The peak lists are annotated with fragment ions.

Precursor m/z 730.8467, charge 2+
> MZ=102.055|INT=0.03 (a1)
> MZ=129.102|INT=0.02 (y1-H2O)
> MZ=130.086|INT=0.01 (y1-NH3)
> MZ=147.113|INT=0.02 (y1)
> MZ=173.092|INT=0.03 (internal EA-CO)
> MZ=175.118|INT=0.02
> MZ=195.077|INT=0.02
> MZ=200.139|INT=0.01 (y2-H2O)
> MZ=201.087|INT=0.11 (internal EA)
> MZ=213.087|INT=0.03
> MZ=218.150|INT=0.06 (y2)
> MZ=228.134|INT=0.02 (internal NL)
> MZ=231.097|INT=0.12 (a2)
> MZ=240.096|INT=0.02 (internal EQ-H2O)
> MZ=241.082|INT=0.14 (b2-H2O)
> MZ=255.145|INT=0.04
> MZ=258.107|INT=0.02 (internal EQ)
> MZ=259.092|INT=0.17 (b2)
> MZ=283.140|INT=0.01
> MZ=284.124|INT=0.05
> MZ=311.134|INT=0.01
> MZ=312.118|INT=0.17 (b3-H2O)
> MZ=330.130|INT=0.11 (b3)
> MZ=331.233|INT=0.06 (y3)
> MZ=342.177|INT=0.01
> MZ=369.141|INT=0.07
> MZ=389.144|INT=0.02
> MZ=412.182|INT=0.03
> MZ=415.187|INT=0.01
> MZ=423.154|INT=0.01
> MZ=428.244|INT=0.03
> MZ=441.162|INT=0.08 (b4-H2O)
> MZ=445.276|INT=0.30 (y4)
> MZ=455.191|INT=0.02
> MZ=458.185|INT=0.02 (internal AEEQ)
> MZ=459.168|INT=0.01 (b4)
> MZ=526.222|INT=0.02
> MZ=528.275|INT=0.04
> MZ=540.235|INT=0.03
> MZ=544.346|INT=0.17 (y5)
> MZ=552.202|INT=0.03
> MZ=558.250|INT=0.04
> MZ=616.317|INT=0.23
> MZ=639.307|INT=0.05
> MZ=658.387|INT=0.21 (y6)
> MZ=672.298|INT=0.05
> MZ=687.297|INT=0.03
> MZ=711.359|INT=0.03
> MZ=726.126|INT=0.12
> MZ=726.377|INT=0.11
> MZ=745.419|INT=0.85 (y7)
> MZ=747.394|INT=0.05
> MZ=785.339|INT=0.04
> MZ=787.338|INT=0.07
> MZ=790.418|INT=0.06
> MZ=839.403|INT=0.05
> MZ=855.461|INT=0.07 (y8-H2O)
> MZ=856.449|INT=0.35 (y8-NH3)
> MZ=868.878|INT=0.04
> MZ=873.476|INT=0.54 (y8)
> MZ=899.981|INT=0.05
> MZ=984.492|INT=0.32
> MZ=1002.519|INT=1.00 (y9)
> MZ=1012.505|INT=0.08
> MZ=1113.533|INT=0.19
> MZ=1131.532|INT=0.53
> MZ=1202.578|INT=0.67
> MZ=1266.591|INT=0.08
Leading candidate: EEAEEQSNVNLAK (confidence 99%)
Mods: none
Chemical formula: C59H97N17O26
Error: -0.1 ppm
Cleavages seen: 11 of 12
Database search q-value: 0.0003
Neutral mass: 1459.679 Da

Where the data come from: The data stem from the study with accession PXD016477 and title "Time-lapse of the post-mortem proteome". Species sampled: Mus musculus. Sample details: strain: CBB6F1; material: mandible (dentary); genotype: wild type; treatment: post-mortem at 21 °C; time: 24 h post-mortem. Enzymatic digestion was performed using trypsin. The mass spectrometer used for acquisition was Q Exactive.